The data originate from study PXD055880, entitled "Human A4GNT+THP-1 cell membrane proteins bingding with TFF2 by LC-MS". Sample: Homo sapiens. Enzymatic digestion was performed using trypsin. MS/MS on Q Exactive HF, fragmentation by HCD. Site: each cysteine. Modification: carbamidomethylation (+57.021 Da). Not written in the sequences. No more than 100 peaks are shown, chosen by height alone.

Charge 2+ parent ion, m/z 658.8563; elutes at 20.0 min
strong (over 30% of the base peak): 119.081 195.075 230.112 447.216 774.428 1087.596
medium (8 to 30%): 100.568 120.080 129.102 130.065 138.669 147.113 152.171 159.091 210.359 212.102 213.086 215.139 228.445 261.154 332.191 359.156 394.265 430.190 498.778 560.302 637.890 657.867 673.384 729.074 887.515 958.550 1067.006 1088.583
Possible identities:
* AASEAAVVSSPSLK, 90%
PTMs: none | Molecular formula: C56H97N15O21 | Monoisotopic mass: 1315.6983 Da | Precursor error: -0.2 ppm | Intensity explained: 34% | Bonds covered: 4 of 13 | From protein: Pseudouridylate synthase TRUB1 (TRUB1, Q8WWH5) | Position in protein: 2-15 | Taxon: Homo sapiens | Precursor neutral mass: 1315.698 Da | Order not shown by the fragments: A1-S3, A6-L13
Fragment matches: y1 = 147.113, y9 = 887.515, y10 = 958.550, y11 = 1087.596, b3 = 230.112, b4 = 359.156, b5 = 430.190, y1-H2O = 129.102, b3-H2O = 212.102